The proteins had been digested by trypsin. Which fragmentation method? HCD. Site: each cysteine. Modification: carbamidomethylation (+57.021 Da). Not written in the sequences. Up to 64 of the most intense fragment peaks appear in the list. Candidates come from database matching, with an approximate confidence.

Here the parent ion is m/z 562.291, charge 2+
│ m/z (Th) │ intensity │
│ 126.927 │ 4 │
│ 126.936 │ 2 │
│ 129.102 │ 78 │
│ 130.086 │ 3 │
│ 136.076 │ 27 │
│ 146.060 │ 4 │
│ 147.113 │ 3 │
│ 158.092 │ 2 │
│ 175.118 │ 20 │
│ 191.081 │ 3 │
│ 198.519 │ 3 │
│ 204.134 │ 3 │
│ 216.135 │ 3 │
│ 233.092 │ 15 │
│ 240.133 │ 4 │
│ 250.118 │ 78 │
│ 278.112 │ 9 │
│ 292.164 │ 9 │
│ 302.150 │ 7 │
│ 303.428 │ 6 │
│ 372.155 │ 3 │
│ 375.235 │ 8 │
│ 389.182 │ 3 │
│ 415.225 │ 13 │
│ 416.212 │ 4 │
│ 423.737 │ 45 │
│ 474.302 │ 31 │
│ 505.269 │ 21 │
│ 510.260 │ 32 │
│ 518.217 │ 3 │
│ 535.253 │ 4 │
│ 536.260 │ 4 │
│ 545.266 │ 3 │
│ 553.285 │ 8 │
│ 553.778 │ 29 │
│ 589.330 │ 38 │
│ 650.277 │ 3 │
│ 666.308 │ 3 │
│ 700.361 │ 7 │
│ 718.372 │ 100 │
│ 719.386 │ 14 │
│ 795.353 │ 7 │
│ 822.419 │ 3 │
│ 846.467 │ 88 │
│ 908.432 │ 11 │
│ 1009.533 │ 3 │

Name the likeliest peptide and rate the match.
1. NYKEDVTVR (99%)

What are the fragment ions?
y6+ at 718.37, y7+ at 846.47, a2+ at 250.12, y7++ at 423.74, y5+ at 589.33, y4+ at 474.30, parent-NH3++ at 553.78, Imm-Y at 136.08, y8++ at 505.27, y1+ at 175.12, y7-NH3++ at 415.23, b2+ at 278.11, int. YK at 292.16, y3+ at 375.24, parent-H2O++ at 553.29, y6-H2O+ at 700.36, b4+ at 535.25, b3-NH3+ at 389.18, y8+ at 1009.53, b5+ at 650.28, y1-NH3+ at 158.09

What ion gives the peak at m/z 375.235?
At m/z 375.235: y3+, corresponding to the last 3 residues (TVR), charge 1+.

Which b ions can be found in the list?
b2, b4 and b5.